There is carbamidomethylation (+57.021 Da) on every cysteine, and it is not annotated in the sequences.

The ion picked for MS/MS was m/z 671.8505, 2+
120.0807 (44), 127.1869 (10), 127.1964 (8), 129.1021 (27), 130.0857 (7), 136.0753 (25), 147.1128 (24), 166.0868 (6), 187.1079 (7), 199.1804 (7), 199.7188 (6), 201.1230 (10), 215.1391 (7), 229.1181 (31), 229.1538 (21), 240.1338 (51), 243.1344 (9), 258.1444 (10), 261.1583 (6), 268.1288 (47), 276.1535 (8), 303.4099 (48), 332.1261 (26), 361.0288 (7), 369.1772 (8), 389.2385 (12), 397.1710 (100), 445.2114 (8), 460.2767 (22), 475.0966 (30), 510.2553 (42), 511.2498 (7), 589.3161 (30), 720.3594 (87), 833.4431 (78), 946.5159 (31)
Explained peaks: 147.1128: y1, 276.1535: y2, 389.2385: y3, 460.2767: y4, 589.3161: y5, 720.3594: y6, 833.4431: y7, 268.1288: b3, 397.1710: b4, 510.2553: b5, 129.1021: y1-H2O, 130.0857: y1-NH3, 258.1444: y2-H2O, 240.1338: a3, 369.1772: a4, 201.1230: VE-CO internal, 215.1391: EL-CO internal, 229.1181: VE internal, 243.1344: EL internal, 332.1261: MEA internal, 445.2114: IMEA internal
Sequence: [Gln->pyro-Glu]-QGVELIMEAIEK [confident]
Modifications: cyclisation to pyroglutamate on the N-terminus
Chemical formula: C59H99N13O20S
Precursor error: +1.1 ppm
Cleavages seen: 9 of 11
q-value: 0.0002
Residues whose order the peaks leave open: Q1-V3

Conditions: Cleavage enzyme: trypsin. Ion dissociation was performed by HCD.